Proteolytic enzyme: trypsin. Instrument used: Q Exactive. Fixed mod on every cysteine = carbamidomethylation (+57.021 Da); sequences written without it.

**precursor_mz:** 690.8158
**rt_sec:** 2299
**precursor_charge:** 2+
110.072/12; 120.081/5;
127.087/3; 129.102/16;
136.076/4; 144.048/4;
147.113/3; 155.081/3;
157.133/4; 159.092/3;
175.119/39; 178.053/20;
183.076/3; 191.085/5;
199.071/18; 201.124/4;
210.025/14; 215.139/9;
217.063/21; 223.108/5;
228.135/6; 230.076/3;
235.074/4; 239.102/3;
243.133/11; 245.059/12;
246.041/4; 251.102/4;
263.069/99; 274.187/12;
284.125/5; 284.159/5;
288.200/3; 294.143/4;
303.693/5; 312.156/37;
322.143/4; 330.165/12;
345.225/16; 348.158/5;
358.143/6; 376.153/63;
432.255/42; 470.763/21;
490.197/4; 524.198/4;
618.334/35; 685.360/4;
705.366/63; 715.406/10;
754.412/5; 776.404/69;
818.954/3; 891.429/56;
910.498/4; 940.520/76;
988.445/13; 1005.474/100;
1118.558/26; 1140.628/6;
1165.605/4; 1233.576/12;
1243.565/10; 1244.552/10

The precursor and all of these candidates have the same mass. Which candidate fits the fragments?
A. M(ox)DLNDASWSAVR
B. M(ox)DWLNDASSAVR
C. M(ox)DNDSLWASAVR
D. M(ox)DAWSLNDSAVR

The answer is A. Ion matches (b and y): 14 for A, 8 for B, 7 for C and 7 for D.

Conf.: firm
Matched peaks:
175.119	y1
274.187	y2
345.225	y3
432.255	y4
618.334	y5
705.366	y6
776.404	y7
891.429	y8
1005.474	y9
1118.558	y10
1233.576	y11
263.069	b2
376.153	b3
490.197	b4
988.445	y9-NH3
199.071	b2-CH4SO
245.059	b2-H2O
312.156	b3-CH4SO
358.143	b3-H2O
235.074	a2
348.158	a3
228.135	internal LN
230.076	internal ND
159.092	W immonium